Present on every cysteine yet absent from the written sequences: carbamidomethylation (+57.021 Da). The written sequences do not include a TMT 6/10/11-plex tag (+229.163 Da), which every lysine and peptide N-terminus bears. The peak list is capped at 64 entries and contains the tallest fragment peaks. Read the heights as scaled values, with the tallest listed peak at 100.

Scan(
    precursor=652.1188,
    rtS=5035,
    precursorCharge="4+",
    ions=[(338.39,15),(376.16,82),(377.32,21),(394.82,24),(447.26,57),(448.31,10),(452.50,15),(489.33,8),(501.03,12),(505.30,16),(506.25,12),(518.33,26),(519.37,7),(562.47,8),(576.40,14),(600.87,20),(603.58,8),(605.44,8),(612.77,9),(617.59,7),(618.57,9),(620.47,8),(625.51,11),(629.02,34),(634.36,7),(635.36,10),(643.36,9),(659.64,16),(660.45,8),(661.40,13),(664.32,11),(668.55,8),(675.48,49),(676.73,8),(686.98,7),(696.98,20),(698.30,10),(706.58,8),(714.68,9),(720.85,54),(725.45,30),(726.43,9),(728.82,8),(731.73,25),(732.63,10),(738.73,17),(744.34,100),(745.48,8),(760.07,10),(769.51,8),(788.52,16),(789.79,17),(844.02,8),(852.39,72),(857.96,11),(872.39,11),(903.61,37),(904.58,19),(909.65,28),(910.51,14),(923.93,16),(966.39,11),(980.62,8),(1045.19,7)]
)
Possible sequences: {"AGAFVLDPMCGLGTILLEAAK": "good"}
Calculated monoisotopic mass: 2604.4425 Da; Precursor mass error: +1.4 ppm; Matched intensity: 39%; Bond coverage: 8 of 20; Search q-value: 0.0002; Species: Homo sapiens; Neutral mass: 2604.446 Da; Order taken from the database: A1-F4, P8-G13, T14-E18
Peak assignments: 376.16 is y1, 377.32 is y1 isotope, 447.26 is y2, 448.31 is y2 isotope, 518.33 is y3, 519.37 is y3 isotope, 576.40 is b4, 675.48 is b5, 760.07 is b13^2, 788.52 is b6, 852.39 is y14^2, 903.61 is b7, 904.58 is b7 isotope, 909.65 is y15^2, 966.39 is y16^2

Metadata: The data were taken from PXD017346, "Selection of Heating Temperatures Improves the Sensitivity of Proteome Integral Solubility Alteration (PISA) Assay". Material from Homo sapiens was analysed. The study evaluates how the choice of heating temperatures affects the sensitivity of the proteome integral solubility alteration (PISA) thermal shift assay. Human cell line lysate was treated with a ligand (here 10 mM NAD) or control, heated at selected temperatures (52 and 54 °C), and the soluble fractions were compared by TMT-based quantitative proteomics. Proteolysis was carried out with trypsin. Peptides were fragmented with CID and the spectra were recorded on Orbitrap Fusion. Fragment m/z values are accurate only to about 0.5.